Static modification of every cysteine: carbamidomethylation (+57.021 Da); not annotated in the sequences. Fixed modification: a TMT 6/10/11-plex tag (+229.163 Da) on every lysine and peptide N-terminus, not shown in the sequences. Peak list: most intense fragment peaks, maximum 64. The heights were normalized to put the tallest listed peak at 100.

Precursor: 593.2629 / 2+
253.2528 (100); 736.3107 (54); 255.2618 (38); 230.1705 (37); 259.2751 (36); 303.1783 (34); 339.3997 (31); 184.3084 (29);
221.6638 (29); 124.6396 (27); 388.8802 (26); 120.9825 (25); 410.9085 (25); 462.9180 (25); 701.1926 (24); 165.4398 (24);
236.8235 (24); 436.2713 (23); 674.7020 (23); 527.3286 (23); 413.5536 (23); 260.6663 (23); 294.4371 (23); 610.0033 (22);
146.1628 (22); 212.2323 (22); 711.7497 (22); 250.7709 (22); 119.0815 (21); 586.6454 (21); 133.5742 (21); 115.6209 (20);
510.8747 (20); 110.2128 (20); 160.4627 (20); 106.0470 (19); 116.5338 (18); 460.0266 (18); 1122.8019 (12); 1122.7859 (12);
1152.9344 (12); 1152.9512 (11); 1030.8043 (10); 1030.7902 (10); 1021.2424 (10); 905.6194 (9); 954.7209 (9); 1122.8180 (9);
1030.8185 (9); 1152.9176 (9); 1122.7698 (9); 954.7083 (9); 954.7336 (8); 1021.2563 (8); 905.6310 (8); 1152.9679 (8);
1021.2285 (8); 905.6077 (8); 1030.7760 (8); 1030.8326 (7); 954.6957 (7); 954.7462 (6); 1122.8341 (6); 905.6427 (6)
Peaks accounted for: 303.1783 -> y2 +QR; 736.3107 -> b5; 230.1705 -> whole tag
Top hit: GSCSDM[Oxidation]QR
Match probability: 90%
Molecular formula: C41[13C]4H77N14[15N]O18S2; Precursor error: -0.4 ppm; Source protein: PSI domain-containing protein (MGAL_10B023882, A0A8B6E0B4); Residues: 478-485; Observed mass: 1184.511 Da; Stretches of unproven order: G1-D5, Q7-R8

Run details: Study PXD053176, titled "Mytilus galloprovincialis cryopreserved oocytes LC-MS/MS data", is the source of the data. The sample was taken from Mytilus galloprovincialis. Sample conditions: material: oocytes; multiplexed conditions: seawater control, DMSO 1.5 M, ethylene glycol 1.5 M, each cryoprotectant with flash freezing or monitored slow freezing; fraction: 1. Peptides were generated by digestion with trypsin. Tandem mass spectra were obtained on LTQ Orbitrap Elite.